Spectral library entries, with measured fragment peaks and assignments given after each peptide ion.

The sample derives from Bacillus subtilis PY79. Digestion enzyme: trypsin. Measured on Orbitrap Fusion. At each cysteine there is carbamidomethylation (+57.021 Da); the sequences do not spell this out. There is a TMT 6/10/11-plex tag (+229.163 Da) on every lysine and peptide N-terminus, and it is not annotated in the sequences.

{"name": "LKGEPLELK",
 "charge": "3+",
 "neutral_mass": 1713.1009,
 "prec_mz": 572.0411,
 "peakList": [[110.072,14],[120.081,6],[136.076,4],[159.133,2],[167.093,3],[175.119,3],[176.160,4],[183.150,3],[188.160,3],[230.171,29,"intact tag"],[248.182,27],[259.267,100],[313.245,2],[315.260,4,"a1"],[343.255,3,"b1"],[376.277,30,"y1"],[437.288,2],[442.277,2],[473.330,2],[475.346,6],[489.362,8,"y2"],[505.320,2],[555.290,2],[587.337,2],[618.404,8,"y3"],[619.362,3],[624.369,6],[627.402,2],[652.364,2],[679.363,3],[700.517,3,"b2"],[701.453,3],[718.377,2],[728.448,5],[731.489,3,"y4"],[756.446,3],[757.536,4,"b3"],[771.438,2],[781.479,2],[828.542,17,"y5"],[858.583,19,"a4"],[886.579,28,"b4"],[920.546,3],[983.635,7,"b5"],[1014.605,4,"y7"],[1067.627,2],[1068.741,6],[1078.677,11],[1096.715,8,"b6"],[1197.755,6],[1225.758,17,"b7"],[1338.841,4,"b8"],[1356.850,2],[1371.865,6,"y8"],[1397.858,10],[1399.852,9],[1484.949,5],[1537.968,3],[1555.983,52],[1696.103,4],[1714.113,93,"precursor"],[1902.974,2],[2061.096,3],[2194.313,3]]}
Confidence in the match: near certain, 99%

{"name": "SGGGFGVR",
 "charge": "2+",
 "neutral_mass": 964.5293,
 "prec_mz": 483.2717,
 "peakList": [[110.071,18],[112.087,2,"immonium R-NH3"],[116.071,3],[120.081,11,"immonium F"],[132.081,2],[136.076,3],[175.119,27,"y1"],[176.160,6],[178.234,3],[188.160,6],[213.637,4],[222.103,2],[230.170,30,"intact tag"],[246.156,6],[248.181,25],[253.093,2],[257.161,2,"y2-NH3"],[259.262,81],[259.274,71],[289.208,4,"a1"],[314.183,4,"y3-NH3"],[315.177,10],[317.175,10],[317.202,5,"b1"],[376.276,8],[431.246,3,"b3"],[440.599,5],[440.934,3],[460.272,4,"a4"],[461.251,2,"y4-NH3"],[473.329,2],[474.268,3,"precursor-H2O 2+"],[488.268,24,"b4"],[580.820,3],[582.335,4],[606.295,3],[607.342,16,"a5"],[635.337,16,"b5"],[636.394,3],[649.343,10,"y7"],[664.364,5,"a6"],[679.385,3],[692.358,56,"b6"],[736.375,14],[750.422,3],[763.431,11,"a7"],[772.375,2],[776.402,4],[789.403,4],[790.390,15],[791.429,3,"b7"],[807.408,82],[837.515,17],[866.446,4],[881.582,4],[901.513,3],[908.547,11],[956.562,3],[962.524,2],[965.538,100,"precursor"],[1023.573,11],[1116.713,3],[1145.627,3],[1161.647,15]]}
Confidence in the match: near certain, 99%

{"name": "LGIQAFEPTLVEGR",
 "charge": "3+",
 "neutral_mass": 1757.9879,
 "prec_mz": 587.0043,
 "peakList": [[101.071,4,"immonium Q"],[102.055,3,"immonium E"],[110.072,5],[120.081,35,"immonium F"],[136.076,6],[171.113,4,"internal GI"],[175.120,6,"y1"],[176.160,3],[181.098,5,"y3 2+"],[191.118,3],[199.108,5,"internal PT"],[230.171,25,"intact tag"],[232.141,11,"y2"],[248.182,7],[259.268,45],[277.119,3,"internal FE"],[294.182,5,"internal PTL-H2O"],[312.193,4,"internal PTL"],[343.256,6,"b1"],[359.214,10],[361.185,6,"y3"],[376.277,11],[400.277,19,"b2"],[430.297,3],[445.263,7],[460.253,10,"y4"],[472.842,3],[473.258,33],[474.261,100],[476.240,4],[485.367,10,"a3"],[486.840,3],[513.362,34,"b3"],[530.389,8],[558.347,3],[559.350,72],[559.434,4],[573.338,14,"y5"],[589.324,4],[613.426,6,"a4"],[641.421,57,"b4"],[661.430,3],[674.386,16,"y6"],[684.463,9,"a5"],[702.408,3],[712.458,48,"b5"],[719.427,14],[753.428,5,"y7-H2O"],[754.419,4,"y7-NH3"],[771.439,67,"y7"],[831.531,6,"a6"],[859.527,10,"b6"],[882.473,7,"y8-H2O"],[891.524,19],[900.482,10,"y8"],[960.573,3,"a7"],[988.569,9,"b7"],[999.663,8],[1047.550,5,"y9"],[1070.738,3],[1098.724,4],[1496.877,6],[1514.751,5],[1585.786,4]]}
Confidence in the match: near certain, 99%

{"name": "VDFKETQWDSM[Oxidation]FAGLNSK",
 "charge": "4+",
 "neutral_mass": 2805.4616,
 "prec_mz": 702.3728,
 "peakList": [[110.072,9],[120.081,25,"immonium F"],[143.118,5],[159.092,8,"immonium W"],[230.171,24,"intact tag"],[248.182,10],[259.267,69],[329.240,4,"b1"],[376.277,19,"y1"],[444.267,13,"b2"],[463.310,27,"y2"],[559.342,5,"y3-H2O"],[560.326,9,"y3-NH3"],[560.364,4],[577.353,44,"y3"],[589.359,4],[653.377,4],[690.437,7,"y4"],[730.433,7,"y5-NH3"],[746.916,9,"b8 2+"],[747.458,33,"y5"],[799.494,3],[803.930,4],[818.496,9,"y6"],[948.595,12,"b4"],[965.563,4,"y7"],[1077.633,25,"b5"],[1150.689,5,"a6"],[1160.677,8,"b6-H2O"],[1178.686,20,"b6"],[1195.712,6],[1245.734,8],[1262.721,4],[1278.750,18],[1288.734,9,"b7-H2O"],[1301.704,7],[1306.731,86],[1414.787,4],[1449.716,4],[1464.830,14],[1478.793,5],[1509.849,4],[1589.832,4,"b9-H2O"],[1607.850,100,"b9"],[1624.887,4],[1650.890,4],[1666.889,9,"a10"],[1676.873,56,"b10-H2O"],[1694.883,67,"b10"],[1731.917,7],[1749.922,8],[1759.912,12],[1777.921,25,"b11-CH4SO"],[1823.910,15,"b11-H2O"],[1841.920,26,"b11"],[1878.977,6],[1896.992,18],[1924.990,5,"b12-CH4SO"],[1961.013,5],[1968.035,4],[1988.989,5,"b12"],[1995.023,4],[2053.052,5,"b14-CH4SO"],[2117.044,3,"b14"]]}
Confidence in the match: near certain, 99%